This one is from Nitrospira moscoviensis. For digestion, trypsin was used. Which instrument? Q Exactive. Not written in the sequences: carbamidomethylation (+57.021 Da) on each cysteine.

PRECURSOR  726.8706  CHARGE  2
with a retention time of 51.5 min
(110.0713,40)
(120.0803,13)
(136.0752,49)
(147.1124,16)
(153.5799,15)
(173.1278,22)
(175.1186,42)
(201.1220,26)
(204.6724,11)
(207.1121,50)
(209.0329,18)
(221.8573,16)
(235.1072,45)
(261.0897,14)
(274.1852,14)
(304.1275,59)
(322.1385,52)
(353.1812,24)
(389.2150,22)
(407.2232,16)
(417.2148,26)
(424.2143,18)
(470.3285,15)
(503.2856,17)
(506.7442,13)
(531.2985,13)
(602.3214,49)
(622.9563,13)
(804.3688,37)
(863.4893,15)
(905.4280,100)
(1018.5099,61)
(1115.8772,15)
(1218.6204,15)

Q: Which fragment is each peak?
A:
* 175.1186 = y1 +R
* 274.1852 = y2 +V
* 602.3214 = y5 +AEQ
* 804.3688 = y7 +SD
* 905.4280 = y8 +T
* 1018.5099 = y9 +I
* 1218.6204 = y11 +SL
* 235.1072 = b2 +AY
* 322.1385 = b3 +S
* 304.1275 = b3-H2O
* 417.2148 = b4-H2O
* 207.1121 = a2
* 173.1278 = SL-CO internal
* 201.1220 = SL internal
* 136.0752 = imm Y

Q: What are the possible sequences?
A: AYSLITSDAEQVR (0.99)